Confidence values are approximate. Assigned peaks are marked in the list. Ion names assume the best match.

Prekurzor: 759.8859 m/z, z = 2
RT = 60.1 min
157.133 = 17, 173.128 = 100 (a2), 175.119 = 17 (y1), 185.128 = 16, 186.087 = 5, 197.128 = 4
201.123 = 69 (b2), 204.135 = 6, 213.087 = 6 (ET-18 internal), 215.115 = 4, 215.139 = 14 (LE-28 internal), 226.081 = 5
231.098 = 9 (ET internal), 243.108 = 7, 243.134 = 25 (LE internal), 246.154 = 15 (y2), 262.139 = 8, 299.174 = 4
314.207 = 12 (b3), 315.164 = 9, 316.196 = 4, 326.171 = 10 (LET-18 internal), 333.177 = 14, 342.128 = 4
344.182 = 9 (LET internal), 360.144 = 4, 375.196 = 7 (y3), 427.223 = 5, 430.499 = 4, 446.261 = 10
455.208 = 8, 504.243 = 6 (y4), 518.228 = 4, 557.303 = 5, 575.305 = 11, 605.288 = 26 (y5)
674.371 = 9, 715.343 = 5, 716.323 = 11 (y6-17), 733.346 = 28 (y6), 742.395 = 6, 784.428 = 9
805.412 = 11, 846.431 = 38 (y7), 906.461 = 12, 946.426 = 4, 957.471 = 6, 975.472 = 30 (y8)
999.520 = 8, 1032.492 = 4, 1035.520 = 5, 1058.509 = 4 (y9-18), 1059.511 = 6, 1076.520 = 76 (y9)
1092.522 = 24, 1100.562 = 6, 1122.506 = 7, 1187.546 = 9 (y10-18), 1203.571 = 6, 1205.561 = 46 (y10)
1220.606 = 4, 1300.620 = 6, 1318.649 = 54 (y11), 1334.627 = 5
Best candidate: TVLETELQTEEAR [0.99]
Chemical formula: C63H107N17O26; Calculated monoisotopic mass: 1517.7573 Da; Intensity explained: 67%; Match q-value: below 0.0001; Source protein: DUF4124 domain-containing protein (Rmet_2061, Q1LLN6); Protein's organism: Cupriavidus metallidurans
Further peaks fit a co-eluting peptide: LANQGETMVEIADK (2+), giving b2 185.128, y2 262.139, y3 333.177, y4 446.261, y5 575.305, y6 674.371, y7 805.412, y8 906.461, y10 1092.522, y12 1334.627

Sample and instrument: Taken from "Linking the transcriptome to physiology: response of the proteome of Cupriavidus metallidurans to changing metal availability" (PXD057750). Species: Cupriavidus metallidurans CH34. Digestion protease: trypsin. Instrument: Orbitrap Exploris 480 (fragmentation by HCD).